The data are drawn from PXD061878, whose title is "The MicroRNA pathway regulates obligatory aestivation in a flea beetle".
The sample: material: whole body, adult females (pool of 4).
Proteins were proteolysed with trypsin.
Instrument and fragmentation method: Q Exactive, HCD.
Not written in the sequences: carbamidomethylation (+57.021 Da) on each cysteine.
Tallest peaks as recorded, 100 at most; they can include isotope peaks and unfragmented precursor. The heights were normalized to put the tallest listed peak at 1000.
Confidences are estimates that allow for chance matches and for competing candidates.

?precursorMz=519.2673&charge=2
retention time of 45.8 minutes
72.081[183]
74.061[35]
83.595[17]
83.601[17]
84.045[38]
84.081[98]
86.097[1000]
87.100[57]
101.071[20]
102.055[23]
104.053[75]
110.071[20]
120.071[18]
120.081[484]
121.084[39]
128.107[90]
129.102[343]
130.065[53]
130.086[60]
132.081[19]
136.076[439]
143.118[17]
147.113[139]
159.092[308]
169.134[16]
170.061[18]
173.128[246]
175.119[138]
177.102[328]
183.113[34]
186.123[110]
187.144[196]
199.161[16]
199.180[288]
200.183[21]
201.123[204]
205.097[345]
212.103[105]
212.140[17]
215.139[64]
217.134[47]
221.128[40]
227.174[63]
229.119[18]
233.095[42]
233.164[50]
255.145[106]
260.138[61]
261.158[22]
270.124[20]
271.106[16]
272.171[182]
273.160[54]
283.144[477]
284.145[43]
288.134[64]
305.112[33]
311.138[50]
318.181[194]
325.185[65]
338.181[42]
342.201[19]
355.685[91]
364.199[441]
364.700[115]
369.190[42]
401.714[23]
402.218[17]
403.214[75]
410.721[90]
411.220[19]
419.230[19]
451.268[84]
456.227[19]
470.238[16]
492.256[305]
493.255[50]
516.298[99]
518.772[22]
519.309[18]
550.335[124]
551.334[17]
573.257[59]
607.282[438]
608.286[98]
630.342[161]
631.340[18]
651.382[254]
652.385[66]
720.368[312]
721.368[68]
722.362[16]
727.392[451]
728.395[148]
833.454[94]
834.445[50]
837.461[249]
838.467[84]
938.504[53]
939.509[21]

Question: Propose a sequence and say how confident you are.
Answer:
  YFPNLMPR - 99%

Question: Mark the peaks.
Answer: 86.097 is imm. L/I, 120.081 is imm. F, 283.144 is a2, 727.392 is y6, 364.199 is y6(2+), 136.076 is imm. Y, 272.171 is y2, 630.342 is y5, 728.395 is y6 isotope, 175.119 is y1, 364.700 is y6(2+) isotope, 255.145 is y2-NH3, 516.298 is y4, 355.685 is y6-NH3(2+), 403.214 is y3, 104.053 is imm. M, 325.185 is internal-PNL, 87.100 is imm. L/I isotope, 311.138 is b2, 284.145 is a2 isotope, 121.084 is imm. F isotope, 456.227 is internal-PNLM, 631.340 is y5 isotope